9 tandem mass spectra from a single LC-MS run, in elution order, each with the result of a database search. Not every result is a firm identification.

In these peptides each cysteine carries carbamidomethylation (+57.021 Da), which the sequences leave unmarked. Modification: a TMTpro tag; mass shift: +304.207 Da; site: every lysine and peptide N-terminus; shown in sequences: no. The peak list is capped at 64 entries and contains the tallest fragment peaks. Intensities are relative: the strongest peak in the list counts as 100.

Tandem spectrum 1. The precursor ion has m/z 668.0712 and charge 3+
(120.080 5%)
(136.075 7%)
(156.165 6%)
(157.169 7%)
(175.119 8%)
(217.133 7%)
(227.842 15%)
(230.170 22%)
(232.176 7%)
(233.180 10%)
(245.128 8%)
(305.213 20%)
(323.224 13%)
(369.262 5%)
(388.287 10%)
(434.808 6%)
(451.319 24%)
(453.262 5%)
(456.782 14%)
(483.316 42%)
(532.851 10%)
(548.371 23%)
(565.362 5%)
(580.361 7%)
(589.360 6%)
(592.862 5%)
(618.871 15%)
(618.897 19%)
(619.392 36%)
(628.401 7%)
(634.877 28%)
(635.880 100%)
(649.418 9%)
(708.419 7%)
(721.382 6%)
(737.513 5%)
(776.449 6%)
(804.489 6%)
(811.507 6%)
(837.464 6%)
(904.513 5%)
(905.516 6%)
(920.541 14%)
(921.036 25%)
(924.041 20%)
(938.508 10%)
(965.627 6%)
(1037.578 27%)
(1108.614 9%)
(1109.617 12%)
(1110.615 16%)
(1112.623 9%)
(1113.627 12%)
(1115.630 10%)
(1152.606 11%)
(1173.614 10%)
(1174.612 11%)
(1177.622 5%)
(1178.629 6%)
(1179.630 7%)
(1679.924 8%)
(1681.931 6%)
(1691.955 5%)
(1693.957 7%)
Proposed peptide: KLN(+0.98)VTEQEK
Match probability: 99%
Alternatives: nothing close
Marked peaks:
(120.080 5%) "?"
(136.075 7%) "?"
(156.165 6%) "?"
(157.169 7%) "?"
(175.119 8%) "?"
(217.133 7%) "?"
(227.842 15%) "?"
(230.170 22%) "?"
(232.176 7%) "?"
(233.180 10%) "?"
(245.128 8%) "?"
(305.213 20%) "whole tag"
(323.224 13%) "?"
(369.262 5%) "b1^2"
(388.287 10%) "?"
(434.808 6%) "?"
(451.319 24%) "y1"
(453.262 5%) "?"
(456.782 14%) "?"
(483.316 42%) "b3^2"
(532.851 10%) "b4^2"
(548.371 23%) "?"
(565.362 5%) "?"
(580.361 7%) "y2"
(589.360 6%) "?"
(592.862 5%) "?"
(618.871 15%) "?"
(618.897 19%) "?"
(619.392 36%) "?"
(628.401 7%) "?"
(634.877 28%) "?"
(635.880 100%) "?"
(649.418 9%) "?"
(708.419 7%) "y3"
(721.382 6%) "?"
(737.513 5%) "b1"
(776.449 6%) "b8^2"
(804.489 6%) "?"
(811.507 6%) "?"
(837.464 6%) "y4"
(904.513 5%) "?"
(905.516 6%) "?"
(920.541 14%) "?"
(921.036 25%) "?"
(924.041 20%) "?"
(938.508 10%) "y5"
(965.627 6%) "b3"
(1037.578 27%) "y6"
(1108.614 9%) "?"
(1109.617 12%) "?"
(1110.615 16%) "?"
(1112.623 9%) "?"
(1113.627 12%) "?"
(1115.630 10%) "?"
(1152.606 11%) "y7"
(1173.614 10%) "?"
(1174.612 11%) "?"
(1177.622 5%) "?"
(1178.629 6%) "?"
(1179.630 7%) "?"
(1679.924 8%) "?"
(1681.931 6%) "?"
(1691.955 5%) "?"
(1693.957 7%) "?"

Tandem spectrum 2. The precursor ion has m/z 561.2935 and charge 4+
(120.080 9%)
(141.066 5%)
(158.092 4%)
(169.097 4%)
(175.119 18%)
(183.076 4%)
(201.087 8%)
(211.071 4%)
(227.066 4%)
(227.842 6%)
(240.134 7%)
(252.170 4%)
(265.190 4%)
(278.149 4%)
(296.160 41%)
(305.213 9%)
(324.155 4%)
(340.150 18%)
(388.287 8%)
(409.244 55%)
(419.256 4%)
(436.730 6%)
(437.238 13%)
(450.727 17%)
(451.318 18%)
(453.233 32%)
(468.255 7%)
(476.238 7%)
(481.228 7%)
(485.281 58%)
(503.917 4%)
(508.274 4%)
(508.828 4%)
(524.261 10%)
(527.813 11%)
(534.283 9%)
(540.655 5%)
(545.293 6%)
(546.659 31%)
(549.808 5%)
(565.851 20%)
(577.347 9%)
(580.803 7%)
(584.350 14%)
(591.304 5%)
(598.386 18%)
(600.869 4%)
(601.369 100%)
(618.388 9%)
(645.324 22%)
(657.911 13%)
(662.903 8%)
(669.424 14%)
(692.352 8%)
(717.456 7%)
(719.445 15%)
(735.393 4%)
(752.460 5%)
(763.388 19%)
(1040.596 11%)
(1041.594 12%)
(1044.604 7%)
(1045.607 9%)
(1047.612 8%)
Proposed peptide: NN(+0.98)GTAHFLEHM(+15.99)AFK
Match probability: 85%
Alternatives: N(+0.98)NGTAHFLEHM(+15.99)AFK (prob. 10%)
Marked peaks (top candidate):
(120.080 9%) "imm(F)"
(141.066 5%) "?"
(158.092 4%) "?"
(169.097 4%) "?"
(175.119 18%) "?"
(183.076 4%) "?"
(201.087 8%) "?"
(211.071 4%) "?"
(227.066 4%) "?"
(227.842 6%) "?"
(240.134 7%) "?"
(252.170 4%) "?"
(265.190 4%) "?"
(278.149 4%) "?"
(296.160 41%) "?"
(305.213 9%) "whole tag"
(324.155 4%) "?"
(340.150 18%) "?"
(388.287 8%) "?"
(409.244 55%) "?"
(419.256 4%) "b1"
(436.730 6%) "?"
(437.238 13%) "?"
(450.727 17%) "b6^2"
(451.318 18%) "y1"
(453.233 32%) "?"
(468.255 7%) "?"
(476.238 7%) "b10^3"
(481.228 7%) "?"
(485.281 58%) "?"
(503.917 4%) "?"
(508.274 4%) "?"
(508.828 4%) "?"
(524.261 10%) "b7^2"
(527.813 11%) "?"
(534.283 9%) "b2"
(540.655 5%) "?"
(545.293 6%) "precursor-64^4"
(546.659 31%) "?"
(549.808 5%) "?"
(565.851 20%) "?"
(577.347 9%) "?"
(580.803 7%) "b8^2"
(584.350 14%) "?"
(591.304 5%) "b3"
(598.386 18%) "y2"
(600.869 4%) "?"
(601.369 100%) "?"
(618.388 9%) "?"
(645.324 22%) "b9^2"
(657.911 13%) "?"
(662.903 8%) "?"
(669.424 14%) "y3"
(692.352 8%) "b4"
(717.456 7%) "?"
(719.445 15%) "?"
(735.393 4%) "a5"
(752.460 5%) "y4-64"
(763.388 19%) "b5"
(1040.596 11%) "?"
(1041.594 12%) "?"
(1044.604 7%) "?"
(1045.607 9%) "?"
(1047.612 8%) "?"

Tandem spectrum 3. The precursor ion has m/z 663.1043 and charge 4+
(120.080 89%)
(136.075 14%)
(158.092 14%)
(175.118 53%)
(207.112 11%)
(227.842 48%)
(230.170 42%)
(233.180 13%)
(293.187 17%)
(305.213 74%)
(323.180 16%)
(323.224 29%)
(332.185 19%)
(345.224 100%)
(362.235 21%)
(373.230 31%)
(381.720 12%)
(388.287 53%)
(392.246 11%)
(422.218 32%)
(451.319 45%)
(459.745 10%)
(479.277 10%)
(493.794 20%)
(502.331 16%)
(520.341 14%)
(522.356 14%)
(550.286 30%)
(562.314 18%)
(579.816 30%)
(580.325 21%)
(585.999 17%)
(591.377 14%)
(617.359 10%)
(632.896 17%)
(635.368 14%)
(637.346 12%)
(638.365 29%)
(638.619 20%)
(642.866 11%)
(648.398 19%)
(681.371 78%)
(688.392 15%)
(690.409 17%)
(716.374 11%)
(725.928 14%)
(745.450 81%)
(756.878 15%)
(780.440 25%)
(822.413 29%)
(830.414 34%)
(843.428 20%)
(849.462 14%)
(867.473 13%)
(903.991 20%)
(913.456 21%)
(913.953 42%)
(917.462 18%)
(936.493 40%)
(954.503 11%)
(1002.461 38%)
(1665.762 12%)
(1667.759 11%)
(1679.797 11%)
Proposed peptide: SSTTVSSFAN(+0.98)SKPGS(+79.97)AK
Match probability: 90%
Alternatives: nothing close
Marked peaks:
(120.080 89%) "imm(F)"
(136.075 14%) "?"
(158.092 14%) "?"
(175.118 53%) "?"
(207.112 11%) "?"
(227.842 48%) "?"
(230.170 42%) "?"
(233.180 13%) "?"
(293.187 17%) "?"
(305.213 74%) "whole tag"
(323.180 16%) "?"
(323.224 29%) "?"
(332.185 19%) "?"
(345.224 100%) "?"
(362.235 21%) "?"
(373.230 31%) "y5-98^2"
(381.720 12%) "?"
(388.287 53%) "?"
(392.246 11%) "b1"
(422.218 32%) "y5^2"
(451.319 45%) "y1"
(459.745 10%) "?"
(479.277 10%) "b2"
(493.794 20%) "?"
(502.331 16%) "internal-SK-18"
(520.341 14%) "internal-SK"
(522.356 14%) "y2"
(550.286 30%) "?"
(562.314 18%) "b3-18"
(579.816 30%) "?"
(580.325 21%) "b3"
(585.999 17%) "?"
(591.377 14%) "y3-98"
(617.359 10%) "internal-N(+0.98)SK-18"
(632.896 17%) "y7-98^2"
(635.368 14%) "internal-N(+0.98)SK"
(637.346 12%) "?"
(638.365 29%) "y6^2"
(638.619 20%) "?"
(642.866 11%) "?"
(648.398 19%) "y4-98"
(681.371 78%) "b4"
(688.392 15%) "?"
(690.409 17%) "y8-98^2"
(716.374 11%) "?"
(725.928 14%) "y9-98^2"
(745.450 81%) "y5-98"
(756.878 15%) "?"
(780.440 25%) "b5"
(822.413 29%) "?"
(830.414 34%) "?"
(843.428 20%) "y5"
(849.462 14%) "b6-18"
(867.473 13%) "b6"
(903.991 20%) "b12^2"
(913.456 21%) "?"
(913.953 42%) "?"
(917.462 18%) "?"
(936.493 40%) "b7-18"
(954.503 11%) "b7"
(1002.461 38%) "?"
(1665.762 12%) "?"
(1667.759 11%) "?"
(1679.797 11%) "?"

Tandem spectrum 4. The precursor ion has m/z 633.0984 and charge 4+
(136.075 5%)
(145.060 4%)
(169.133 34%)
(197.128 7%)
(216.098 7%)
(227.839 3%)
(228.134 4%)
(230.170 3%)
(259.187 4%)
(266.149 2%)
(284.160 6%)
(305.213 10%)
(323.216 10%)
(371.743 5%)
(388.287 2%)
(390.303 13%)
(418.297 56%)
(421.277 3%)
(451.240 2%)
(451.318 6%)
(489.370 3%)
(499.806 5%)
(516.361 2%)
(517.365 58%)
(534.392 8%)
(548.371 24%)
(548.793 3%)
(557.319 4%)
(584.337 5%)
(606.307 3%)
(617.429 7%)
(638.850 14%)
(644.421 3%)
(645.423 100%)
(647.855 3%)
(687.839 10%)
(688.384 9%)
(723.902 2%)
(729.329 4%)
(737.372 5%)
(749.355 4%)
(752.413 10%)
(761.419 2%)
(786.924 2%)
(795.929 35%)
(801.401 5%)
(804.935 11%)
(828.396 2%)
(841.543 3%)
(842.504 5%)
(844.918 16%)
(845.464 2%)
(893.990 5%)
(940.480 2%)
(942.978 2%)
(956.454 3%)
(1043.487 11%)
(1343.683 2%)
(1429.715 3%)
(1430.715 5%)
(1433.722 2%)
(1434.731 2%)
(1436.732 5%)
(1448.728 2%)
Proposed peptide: IVQPVSGAVYDRPGAS(+79.97)PK
Match probability: 99%
Alternatives: nothing close
Marked peaks:
(136.075 5%) "imm(Y)"
(145.060 4%) "internal-SG"
(169.133 34%) "internal-PV-28"
(197.128 7%) "internal-PV"
(216.098 7%) "internal-SGA"
(227.839 3%) "?"
(228.134 4%) "internal-VQ"
(230.170 3%) "?"
(259.187 4%) "?"
(266.149 2%) "internal-PVS-18"
(284.160 6%) "internal-PVS"
(305.213 10%) "whole tag"
(323.216 10%) "?"
(371.743 5%) "?"
(388.287 2%) "?"
(390.303 13%) "a1"
(418.297 56%) "b1"
(421.277 3%) "?"
(451.240 2%) "?"
(451.318 6%) "y1"
(489.370 3%) "a2"
(499.806 5%) "y7-98^2"
(516.361 2%) "?"
(517.365 58%) "b2"
(534.392 8%) "?"
(548.371 24%) "y2"
(548.793 3%) "y7^2"
(557.319 4%) "y8-98^2"
(584.337 5%) "?"
(606.307 3%) "y8^2"
(617.429 7%) "a3"
(638.850 14%) "y9-98^2"
(644.421 3%) "?"
(645.423 100%) "b3"
(647.855 3%) "?"
(687.839 10%) "y9^2"
(688.384 9%) "y10-98^2"
(723.902 2%) "y11-98^2"
(729.329 4%) "?"
(737.372 5%) "y10^2"
(749.355 4%) "?"
(752.413 10%) "y12-98^2"
(761.419 2%) "?"
(786.924 2%) "?"
(795.929 35%) "y13-98^2"
(801.401 5%) "y12^2"
(804.935 11%) "?"
(828.396 2%) "?"
(841.543 3%) "b5"
(842.504 5%) "y6-98"
(844.918 16%) "y13^2"
(845.464 2%) "y14-98^2"
(893.990 5%) "y15-98^2"
(940.480 2%) "y6"
(942.978 2%) "y15^2"
(956.454 3%) "?"
(1043.487 11%) "?"
(1343.683 2%) "?"
(1429.715 3%) "?"
(1430.715 5%) "?"
(1433.722 2%) "?"
(1434.731 2%) "?"
(1436.732 5%) "?"
(1448.728 2%) "?"

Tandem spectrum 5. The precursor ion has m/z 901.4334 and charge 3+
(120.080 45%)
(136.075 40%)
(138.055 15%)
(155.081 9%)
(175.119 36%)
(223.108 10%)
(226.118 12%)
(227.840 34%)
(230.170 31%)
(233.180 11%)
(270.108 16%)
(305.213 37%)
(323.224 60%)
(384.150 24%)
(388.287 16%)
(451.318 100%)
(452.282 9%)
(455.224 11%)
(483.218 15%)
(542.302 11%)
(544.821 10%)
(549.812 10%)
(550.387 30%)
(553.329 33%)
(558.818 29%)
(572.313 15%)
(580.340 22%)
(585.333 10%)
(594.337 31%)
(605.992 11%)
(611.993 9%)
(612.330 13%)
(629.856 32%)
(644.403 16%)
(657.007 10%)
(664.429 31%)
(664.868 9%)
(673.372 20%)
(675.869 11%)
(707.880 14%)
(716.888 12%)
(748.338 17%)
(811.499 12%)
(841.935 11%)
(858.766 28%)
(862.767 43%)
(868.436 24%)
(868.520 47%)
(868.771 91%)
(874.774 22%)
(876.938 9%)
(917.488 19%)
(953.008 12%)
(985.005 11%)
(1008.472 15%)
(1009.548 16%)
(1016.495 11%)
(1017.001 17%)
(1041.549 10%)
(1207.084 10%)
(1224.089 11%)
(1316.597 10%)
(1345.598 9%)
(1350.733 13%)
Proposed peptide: RLSPPSSSAASSYSFSDLNS(+79.97)TR isolated at M+1
Match probability: 50%
Alternatives: RLSPPSSSAASSYSFSDLNST(+79.97)R isolated at M+1 (prob. 40%)
Marked peaks (top candidate):
(120.080 45%) "imm(F)"
(136.075 40%) "imm(Y)"
(138.055 15%) "?"
(155.081 9%) "?"
(175.119 36%) "y1"
(223.108 10%) "?"
(226.118 12%) "?"
(227.840 34%) "?"
(230.170 31%) "?"
(233.180 11%) "?"
(270.108 16%) "?"
(305.213 37%) "whole tag"
(323.224 60%) "?"
(384.150 24%) "?"
(388.287 16%) "?"
(451.318 100%) "?"
(452.282 9%) "?"
(455.224 11%) "?"
(483.218 15%) "?"
(542.302 11%) "?"
(544.821 10%) "?"
(549.812 10%) "b8-18^2"
(550.387 30%) "?"
(553.329 33%) "?"
(558.818 29%) "b8^2"
(572.313 15%) "y5-98"
(580.340 22%) "?"
(585.333 10%) "b9-18^2"
(594.337 31%) "b9^2"
(605.992 11%) "?"
(611.993 9%) "?"
(612.330 13%) "?"
(629.856 32%) "b10^2"
(644.403 16%) "b3-17"
(657.007 10%) "?"
(664.429 31%) "?"
(664.868 9%) "?"
(673.372 20%) "b11^2"
(675.869 11%) "?"
(707.880 14%) "b12-18^2"
(716.888 12%) "b12^2"
(748.338 17%) "?"
(811.499 12%) "?"
(841.935 11%) "b14^2"
(858.766 28%) "?"
(862.767 43%) "?"
(868.436 24%) "precursor-98^3"
(868.520 47%) "?"
(868.771 91%) "precursor-98^3 13C"
(874.774 22%) "?"
(876.938 9%) "?"
(917.488 19%) "?"
(953.008 12%) "?"
(985.005 11%) "?"
(1008.472 15%) "y9-98"
(1009.548 16%) "?"
(1016.495 11%) "b17^2"
(1017.001 17%) "b17^2 13C"
(1041.549 10%) "?"
(1207.084 10%) "?"
(1224.089 11%) "?"
(1316.597 10%) "?"
(1345.598 9%) "y12-98"
(1350.733 13%) "?"

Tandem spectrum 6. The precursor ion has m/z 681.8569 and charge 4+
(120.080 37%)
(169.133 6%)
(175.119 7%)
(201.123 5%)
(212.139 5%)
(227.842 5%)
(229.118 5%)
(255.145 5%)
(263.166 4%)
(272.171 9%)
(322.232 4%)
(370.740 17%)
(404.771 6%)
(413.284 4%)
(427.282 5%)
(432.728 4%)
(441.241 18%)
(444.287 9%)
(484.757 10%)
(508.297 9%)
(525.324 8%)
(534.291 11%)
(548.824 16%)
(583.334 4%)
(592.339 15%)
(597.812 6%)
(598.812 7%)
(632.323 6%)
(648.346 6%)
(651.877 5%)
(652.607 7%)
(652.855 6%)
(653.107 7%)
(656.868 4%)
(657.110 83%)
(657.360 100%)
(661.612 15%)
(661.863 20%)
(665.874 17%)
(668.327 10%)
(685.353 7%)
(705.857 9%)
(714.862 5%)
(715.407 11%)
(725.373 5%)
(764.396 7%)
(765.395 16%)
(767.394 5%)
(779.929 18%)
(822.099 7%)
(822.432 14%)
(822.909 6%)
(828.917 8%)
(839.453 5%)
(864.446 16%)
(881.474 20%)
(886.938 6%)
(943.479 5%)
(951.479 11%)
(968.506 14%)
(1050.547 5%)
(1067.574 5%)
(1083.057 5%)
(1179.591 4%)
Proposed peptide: RPLS(+79.97)IQDSFVEVSPVCPRPR isolated at M+1
Match probability: 99%
Alternatives: nothing close
Marked peaks:
(120.080 37%) "imm(F)"
(169.133 6%) "?"
(175.119 7%) "y1"
(201.123 5%) "internal-VE-28"
(212.139 5%) "?"
(227.842 5%) "?"
(229.118 5%) "internal-VE"
(255.145 5%) "y2-17"
(263.166 4%) "y4^2"
(272.171 9%) "y2"
(322.232 4%) "?"
(370.740 17%) "b4-98^2"
(404.771 6%) "?"
(413.284 4%) "?"
(427.282 5%) "b5-98^2"
(432.728 4%) "y7-17^2"
(441.241 18%) "y7^2"
(444.287 9%) "?"
(484.757 10%) "y8^2"
(508.297 9%) "y4-17"
(525.324 8%) "y4"
(534.291 11%) "y9^2"
(548.824 16%) "b7-98^2"
(583.334 4%) "?"
(592.339 15%) "b8-98^2"
(597.812 6%) "b7^2"
(598.812 7%) "y10^2"
(632.323 6%) "b8-18^2"
(648.346 6%) "y11^2"
(651.877 5%) "?"
(652.607 7%) "?"
(652.855 6%) "?"
(653.107 7%) "?"
(656.868 4%) "?"
(657.110 83%) "precursor-98^4"
(657.360 100%) "precursor-98^4 13C"
(661.612 15%) "?"
(661.863 20%) "?"
(665.874 17%) "b9-98^2"
(668.327 10%) "y5-17"
(685.353 7%) "y5"
(705.857 9%) "b9-18^2"
(714.862 5%) "b9^2"
(715.407 11%) "b10-98^2"
(725.373 5%) "?"
(764.396 7%) "b10^2"
(765.395 16%) "y13^2"
(767.394 5%) "y6-17"
(779.929 18%) "b11-98^2"
(822.099 7%) "?"
(822.432 14%) "?"
(822.909 6%) "y14^2"
(828.917 8%) "b11^2"
(839.453 5%) "?"
(864.446 16%) "y7-17"
(881.474 20%) "y7"
(886.938 6%) "y15^2"
(943.479 5%) "y16^2"
(951.479 11%) "y8-17"
(968.506 14%) "y8"
(1050.547 5%) "y9-17"
(1067.574 5%) "y9"
(1083.057 5%) "y19-98^2"
(1179.591 4%) "y10-17"

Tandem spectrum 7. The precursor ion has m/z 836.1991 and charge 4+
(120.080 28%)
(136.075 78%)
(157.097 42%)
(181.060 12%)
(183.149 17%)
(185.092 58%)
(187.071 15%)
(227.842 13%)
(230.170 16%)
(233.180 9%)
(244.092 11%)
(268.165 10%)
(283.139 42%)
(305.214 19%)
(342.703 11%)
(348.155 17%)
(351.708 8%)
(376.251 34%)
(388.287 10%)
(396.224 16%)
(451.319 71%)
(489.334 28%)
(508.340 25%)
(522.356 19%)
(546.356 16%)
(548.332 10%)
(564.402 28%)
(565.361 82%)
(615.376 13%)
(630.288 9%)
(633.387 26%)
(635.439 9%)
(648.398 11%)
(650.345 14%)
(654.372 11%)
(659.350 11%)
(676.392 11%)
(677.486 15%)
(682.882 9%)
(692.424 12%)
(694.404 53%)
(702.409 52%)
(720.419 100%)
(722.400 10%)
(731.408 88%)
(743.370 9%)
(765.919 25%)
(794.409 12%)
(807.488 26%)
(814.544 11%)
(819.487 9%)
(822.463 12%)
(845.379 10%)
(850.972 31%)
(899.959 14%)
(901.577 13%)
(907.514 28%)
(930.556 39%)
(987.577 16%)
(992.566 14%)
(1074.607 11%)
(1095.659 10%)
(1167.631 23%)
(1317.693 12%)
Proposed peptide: AIGSSPLGSGEGLLGLS(+79.97)PGPN(+0.98)GHSHLLK
Match probability: 90%
Alternatives: nothing close
Marked peaks:
(120.080 28%) "?"
(136.075 78%) "?"
(157.097 42%) "internal-SP-28"
(181.060 12%) "?"
(183.149 17%) "?"
(185.092 58%) "internal-SP"
(187.071 15%) "internal-GE"
(227.842 13%) "?"
(230.170 16%) "?"
(233.180 9%) "?"
(244.092 11%) "internal-GEG"
(268.165 10%) "internal-PLG"
(283.139 42%) "?"
(305.214 19%) "whole tag"
(342.703 11%) "?"
(348.155 17%) "?"
(351.708 8%) "?"
(376.251 34%) "b1"
(388.287 10%) "?"
(396.224 16%) "?"
(451.319 71%) "y1"
(489.334 28%) "b2"
(508.340 25%) "?"
(522.356 19%) "?"
(546.356 16%) "b3"
(548.332 10%) "y7^2"
(564.402 28%) "y2"
(565.361 82%) "?"
(615.376 13%) "b4-18"
(630.288 9%) "?"
(633.387 26%) "b4"
(635.439 9%) "?"
(648.398 11%) "?"
(650.345 14%) "?"
(654.372 11%) "y9^2"
(659.350 11%) "?"
(676.392 11%) "?"
(677.486 15%) "y3"
(682.882 9%) "y10^2"
(692.424 12%) "a5"
(694.404 53%) "?"
(702.409 52%) "b5-18"
(720.419 100%) "b5"
(722.400 10%) "y11-18^2"
(731.408 88%) "y11^2"
(743.370 9%) "?"
(765.919 25%) "y12-98^2"
(794.409 12%) "?"
(807.488 26%) "?"
(814.544 11%) "y4"
(819.487 9%) "?"
(822.463 12%) "y13-98^2"
(845.379 10%) "?"
(850.972 31%) "y14-98^2"
(899.959 14%) "y14^2"
(901.577 13%) "y5"
(907.514 28%) "y15-98^2"
(930.556 39%) "b7"
(987.577 16%) "b8"
(992.566 14%) "y17-98^2"
(1074.607 11%) "b9"
(1095.659 10%) "y7"
(1167.631 23%) "?"
(1317.693 12%) "b12"

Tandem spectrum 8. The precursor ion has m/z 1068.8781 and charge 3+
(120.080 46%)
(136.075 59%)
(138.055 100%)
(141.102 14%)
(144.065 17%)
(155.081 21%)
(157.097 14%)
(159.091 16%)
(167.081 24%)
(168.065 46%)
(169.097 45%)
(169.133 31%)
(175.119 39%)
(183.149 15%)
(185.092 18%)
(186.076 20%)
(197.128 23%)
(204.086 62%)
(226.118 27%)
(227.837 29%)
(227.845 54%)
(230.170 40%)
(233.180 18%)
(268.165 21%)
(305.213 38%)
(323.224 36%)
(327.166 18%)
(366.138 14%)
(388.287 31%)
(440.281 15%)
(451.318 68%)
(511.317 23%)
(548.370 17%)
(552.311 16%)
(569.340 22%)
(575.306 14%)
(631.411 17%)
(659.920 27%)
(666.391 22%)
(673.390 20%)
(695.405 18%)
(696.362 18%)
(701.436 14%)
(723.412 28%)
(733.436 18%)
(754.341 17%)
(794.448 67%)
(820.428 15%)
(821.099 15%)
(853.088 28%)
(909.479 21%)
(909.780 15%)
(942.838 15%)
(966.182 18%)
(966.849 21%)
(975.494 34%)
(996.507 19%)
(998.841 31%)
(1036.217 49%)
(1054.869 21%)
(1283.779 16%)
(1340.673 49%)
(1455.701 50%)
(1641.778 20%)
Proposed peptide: KAS(+79.97)GSLLAM(+15.99)WN(+0.98)GSSLSDAGPPPISR
Match probability: 90%
Alternatives: nothing close
Marked peaks:
(120.080 46%) "?"
(136.075 59%) "?"
(138.055 100%) "?"
(141.102 14%) "?"
(144.065 17%) "?"
(155.081 21%) "?"
(157.097 14%) "?"
(159.091 16%) "imm(W)"
(167.081 24%) "?"
(168.065 46%) "?"
(169.097 45%) "?"
(169.133 31%) "?"
(175.119 39%) "y1"
(183.149 15%) "?"
(185.092 18%) "?"
(186.076 20%) "?"
(197.128 23%) "?"
(204.086 62%) "?"
(226.118 27%) "internal-AGP"
(227.837 29%) "?"
(227.845 54%) "?"
(230.170 40%) "?"
(233.180 18%) "?"
(268.165 21%) "?"
(305.213 38%) "whole tag"
(323.224 36%) "?"
(327.166 18%) "?"
(366.138 14%) "?"
(388.287 31%) "?"
(440.281 15%) "?"
(451.318 68%) "?"
(511.317 23%) "b5-98^2"
(548.370 17%) "?"
(552.311 16%) "y5-17"
(569.340 22%) "y5"
(575.306 14%) "?"
(631.411 17%) "?"
(659.920 27%) "b8-98^2"
(666.391 22%) "y6"
(673.390 20%) "b7^2"
(695.405 18%) "?"
(696.362 18%) "?"
(701.436 14%) "?"
(723.412 28%) "y7"
(733.436 18%) "b9-98^2"
(754.341 17%) "?"
(794.448 67%) "y8"
(820.428 15%) "?"
(821.099 15%) "?"
(853.088 28%) "?"
(909.479 21%) "y9"
(909.780 15%) "?"
(942.838 15%) "?"
(966.182 18%) "?"
(966.849 21%) "?"
(975.494 34%) "?"
(996.507 19%) "y10"
(998.841 31%) "?"
(1036.217 49%) "precursor-98^3"
(1054.869 21%) "?"
(1283.779 16%) "?"
(1340.673 49%) "y14"
(1455.701 50%) "y15"
(1641.778 20%) "y16"

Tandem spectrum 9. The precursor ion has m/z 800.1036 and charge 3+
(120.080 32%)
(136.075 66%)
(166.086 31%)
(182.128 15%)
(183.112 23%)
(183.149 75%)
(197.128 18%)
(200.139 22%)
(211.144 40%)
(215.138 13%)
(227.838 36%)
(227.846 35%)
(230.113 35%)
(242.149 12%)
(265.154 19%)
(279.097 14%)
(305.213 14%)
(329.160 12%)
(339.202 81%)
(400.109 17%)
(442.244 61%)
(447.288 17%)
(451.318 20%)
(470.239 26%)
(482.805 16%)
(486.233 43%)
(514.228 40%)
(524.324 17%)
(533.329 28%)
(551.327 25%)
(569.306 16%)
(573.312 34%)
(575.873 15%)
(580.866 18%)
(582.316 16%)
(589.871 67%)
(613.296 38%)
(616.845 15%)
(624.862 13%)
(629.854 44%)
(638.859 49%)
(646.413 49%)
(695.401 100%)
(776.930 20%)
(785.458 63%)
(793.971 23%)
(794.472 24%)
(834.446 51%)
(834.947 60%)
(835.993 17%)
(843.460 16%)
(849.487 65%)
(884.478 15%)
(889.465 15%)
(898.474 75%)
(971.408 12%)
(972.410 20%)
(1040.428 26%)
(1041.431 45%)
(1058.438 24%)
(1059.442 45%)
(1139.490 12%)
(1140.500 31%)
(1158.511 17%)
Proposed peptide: SKS(+79.97)ATLLYDQPLQVF
Match probability: 65%
Alternatives: S(+79.97)KSATLLYDQPLQVF (prob. 30%)
Marked peaks (top candidate):
(120.080 32%) "imm(F)"
(136.075 66%) "imm(Y)"
(166.086 31%) "y1"
(182.128 15%) "?"
(183.112 23%) "?"
(183.149 75%) "internal-PL-28"
(197.128 18%) "internal-TL-18"
(200.139 22%) "?"
(211.144 40%) "internal-PL"
(215.138 13%) "internal-TL"
(227.838 36%) "?"
(227.846 35%) "?"
(230.113 35%) "?"
(242.149 12%) "internal-LQ"
(265.154 19%) "y2"
(279.097 14%) "internal-YD"
(305.213 14%) "whole tag"
(329.160 12%) "?"
(339.202 81%) "internal-QPL"
(400.109 17%) "?"
(442.244 61%) "?"
(447.288 17%) "b3-98^2"
(451.318 20%) "?"
(470.239 26%) "?"
(482.805 16%) "b4-98^2"
(486.233 43%) "?"
(514.228 40%) "?"
(524.324 17%) "?"
(533.329 28%) "b5-98^2"
(551.327 25%) "?"
(569.306 16%) "?"
(573.312 34%) "b5-18^2"
(575.873 15%) "?"
(580.866 18%) "?"
(582.316 16%) "b5^2"
(589.871 67%) "b6-98^2"
(613.296 38%) "?"
(616.845 15%) "?"
(624.862 13%) "?"
(629.854 44%) "b6-18^2"
(638.859 49%) "b6^2"
(646.413 49%) "b7-98^2"
(695.401 100%) "b7^2"
(776.930 20%) "b8^2"
(785.458 63%) "b9-98^2"
(793.971 23%) "?"
(794.472 24%) "?"
(834.446 51%) "b9^2"
(834.947 60%) "b9^2 13C"
(835.993 17%) "?"
(843.460 16%) "?"
(849.487 65%) "b10-98^2"
(884.478 15%) "?"
(889.465 15%) "b10-18^2"
(898.474 75%) "b10^2"
(971.408 12%) "?"
(972.410 20%) "?"
(1040.428 26%) "?"
(1041.431 45%) "?"
(1058.438 24%) "?"
(1059.442 45%) "?"
(1139.490 12%) "?"
(1140.500 31%) "?"
(1158.511 17%) "?"

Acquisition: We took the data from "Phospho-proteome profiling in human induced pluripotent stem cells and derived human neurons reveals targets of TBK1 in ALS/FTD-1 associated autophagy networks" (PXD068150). The biological material was derived from Homo sapiens. Experimental condition: method: TMTpro 18-plex, Orbitrap HCD MS2. The sample was digested using trypsin. Fragment ions were generated by HCD.